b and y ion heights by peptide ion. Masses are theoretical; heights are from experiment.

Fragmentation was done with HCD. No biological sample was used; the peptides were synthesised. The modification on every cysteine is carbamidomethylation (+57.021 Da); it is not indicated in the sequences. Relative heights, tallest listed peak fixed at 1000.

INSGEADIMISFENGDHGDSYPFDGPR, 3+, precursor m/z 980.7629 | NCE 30
329.193 [1000] (y3) / 1070.955 [371] (y19 2+) /
948.893 [361] (y17 2+) / 228.134 [317] (b2) /
1005.435 [292] (y18 2+) / 688.341 [282] (y6) /
938.437 [219] (y8) / 1110.485 [206] (y10) /
1220.529 [170] (y22 2+) / 1247.544 [140] (y11) /
1185.011 [129] (y21 2+) / 767.321 [113] (y14 2+) /
905.377 [109] (y16 2+) / 1127.497 [104] (y20 2+) /
687.294 [101] (b7) / 1419.592 [99] (y13) /
1357.077 [95] (y25 2+) / 851.405 [81] (y7) /
175.119 [78] (y1) / 315.166 [78] (b3) /
831.843 [56] (y15 2+) / 624.276 [34] (y11 2+) /
1533.635 [32] (y14) / 1053.464 [28] (y9) /
372.188 [21] (b4)

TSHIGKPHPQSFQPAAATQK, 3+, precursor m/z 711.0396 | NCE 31
326.146 [1000] (b3) / 903.487 [946] (y17 2+) /
846.944 [910] (y16 2+) / 723.368 [703] (b13 2+) /
637.330 [665] (y12 2+) / 686.383 [636] (y7) /
147.113 [403] (y1) / 439.230 [398] (b4) /
842.931 [376] (b16 2+) / 1048.542 [353] (y10) /
858.458 [345] (b8) / 754.386 [272] (y14 2+) /
1273.654 [267] (y12) / 518.293 [220] (y5) /
542.288 [194] (b10 2+) / 376.219 [181] (y3) /
659.339 [179] (b12 2+) / 972.016 [174] (y18 2+)

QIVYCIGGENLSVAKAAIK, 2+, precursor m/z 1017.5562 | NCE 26
1257.716 [1000] (y13) / 896.985 [753] (y17 2+) /
847.451 [581] (y16 2+) / 341.218 [381] (b3) /
242.150 [368] (b2) / 1370.800 [312] (y14) /
777.396 [272] (b6) / 402.271 [239] (y4) /
1200.695 [225] (y12) / 1014.631 [198] (y10) /
504.282 [197] (b4) / 601.403 [181] (y6) /
664.312 [169] (b5) / 260.197 [151] (y2) /
1693.894 [151] (y16) / 765.919 [138] (y15 2+) /
331.234 [125] (y3) / 887.961 [92] (b17 2+) /
787.504 [91] (y8) / 1143.673 [71] (y11) /
834.418 [57] (b7) / 944.503 [55] (b18 2+) /
147.113 [54] (y1) / 530.366 [53] (y5)

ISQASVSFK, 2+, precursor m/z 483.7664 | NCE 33
853.441 [1000] (y8) / 638.351 [600] (y6) /
381.213 [449] (y3) / 766.409 [357] (y7) /
567.314 [311] (y5) / 201.123 [257] (b2) /
147.113 [166] (y1) / 294.181 [128] (y2) /
480.282 [105] (y4) / 427.224 [43] (y8 2+) /
329.182 [34] (b3) / 383.708 [32] (y7 2+) /
400.219 [21] (b4) / 284.160 [21] (y5 2+)